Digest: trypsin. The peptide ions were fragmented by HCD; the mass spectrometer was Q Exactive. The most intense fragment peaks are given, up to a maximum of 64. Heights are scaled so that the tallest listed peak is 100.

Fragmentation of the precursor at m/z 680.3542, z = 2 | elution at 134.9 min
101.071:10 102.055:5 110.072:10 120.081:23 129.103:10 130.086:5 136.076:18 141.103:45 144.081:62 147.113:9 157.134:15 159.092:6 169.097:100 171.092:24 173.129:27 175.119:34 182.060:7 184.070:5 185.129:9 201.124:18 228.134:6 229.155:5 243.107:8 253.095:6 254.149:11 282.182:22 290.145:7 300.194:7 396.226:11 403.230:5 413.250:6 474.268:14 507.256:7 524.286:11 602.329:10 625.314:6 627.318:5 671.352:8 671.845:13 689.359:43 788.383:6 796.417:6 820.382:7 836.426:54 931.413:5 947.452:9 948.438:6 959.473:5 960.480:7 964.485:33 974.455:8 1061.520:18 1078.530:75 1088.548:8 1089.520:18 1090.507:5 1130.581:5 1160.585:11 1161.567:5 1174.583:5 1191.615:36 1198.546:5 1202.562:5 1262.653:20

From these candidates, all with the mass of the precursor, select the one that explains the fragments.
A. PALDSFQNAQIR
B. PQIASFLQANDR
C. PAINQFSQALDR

Option C: PAINQFSQALDR. Matches among the b and y ions: 6 for A, 3 for B and 16 for C.

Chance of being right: 0.99
Fragment ions: 175.119 is y_1, 290.145 is y_2, 403.230 is y_3, 474.268 is y_4, 602.329 is y_5, 689.359 is y_6, 836.426 is y_7, 964.485 is y_8, 1078.530 is y_9, 1191.615 is y_10, 1262.653 is y_11, 169.097 is b_2, 282.182 is b_3, 396.226 is b_4, 524.286 is b_5, 671.352 is b_6, 947.452 is y_8-NH3, 1174.583 is y_10-NH3, 507.256 is b_5-NH3, 141.103 is a_2, 671.845 is p-NH3++, 157.134 is internal-AI-CO, 185.129 is internal-AI, 228.134 is internal-IN, 243.107 is internal-NQ, 101.071 is immonium Q, 120.081 is immonium F